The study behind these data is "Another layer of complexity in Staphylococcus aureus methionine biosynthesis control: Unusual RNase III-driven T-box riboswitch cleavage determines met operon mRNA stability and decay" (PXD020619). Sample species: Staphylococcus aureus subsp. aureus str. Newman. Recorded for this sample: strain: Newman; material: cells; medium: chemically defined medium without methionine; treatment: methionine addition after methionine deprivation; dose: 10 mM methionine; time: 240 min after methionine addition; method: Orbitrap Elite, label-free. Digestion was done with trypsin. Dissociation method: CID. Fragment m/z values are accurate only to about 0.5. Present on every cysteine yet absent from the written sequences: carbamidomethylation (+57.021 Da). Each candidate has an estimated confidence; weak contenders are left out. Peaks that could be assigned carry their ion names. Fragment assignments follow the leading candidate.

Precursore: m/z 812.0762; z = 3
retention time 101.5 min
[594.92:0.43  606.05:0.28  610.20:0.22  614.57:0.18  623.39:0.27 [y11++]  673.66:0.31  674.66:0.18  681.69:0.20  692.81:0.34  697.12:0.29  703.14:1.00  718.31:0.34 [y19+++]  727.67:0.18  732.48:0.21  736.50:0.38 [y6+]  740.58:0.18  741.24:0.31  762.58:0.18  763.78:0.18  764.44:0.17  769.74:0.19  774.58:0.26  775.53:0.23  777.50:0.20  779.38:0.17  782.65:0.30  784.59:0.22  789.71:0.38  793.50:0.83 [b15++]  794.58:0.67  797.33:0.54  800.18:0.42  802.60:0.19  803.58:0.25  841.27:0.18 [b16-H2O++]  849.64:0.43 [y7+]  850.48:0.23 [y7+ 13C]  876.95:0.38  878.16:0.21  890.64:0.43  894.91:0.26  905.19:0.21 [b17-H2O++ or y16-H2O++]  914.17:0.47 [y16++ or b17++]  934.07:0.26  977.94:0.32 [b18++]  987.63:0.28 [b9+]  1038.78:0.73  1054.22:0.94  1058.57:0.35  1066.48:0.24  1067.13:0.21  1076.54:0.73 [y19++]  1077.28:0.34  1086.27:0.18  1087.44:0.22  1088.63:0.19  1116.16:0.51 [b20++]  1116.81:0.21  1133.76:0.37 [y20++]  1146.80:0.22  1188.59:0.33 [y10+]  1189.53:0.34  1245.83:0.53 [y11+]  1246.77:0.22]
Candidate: PANPEVHELTTGPELLQQFEGK
Estimated confidence: 99%
Next best: none
Calculated mass: 2433.2176 Da
From protein: Cysteine synthase (cysK, P63870)
Species: Staphylococcus aureus
Order not fixed by the main ion series: P1-A2, P4-L9, P13-L15, F19-E20, G21-K22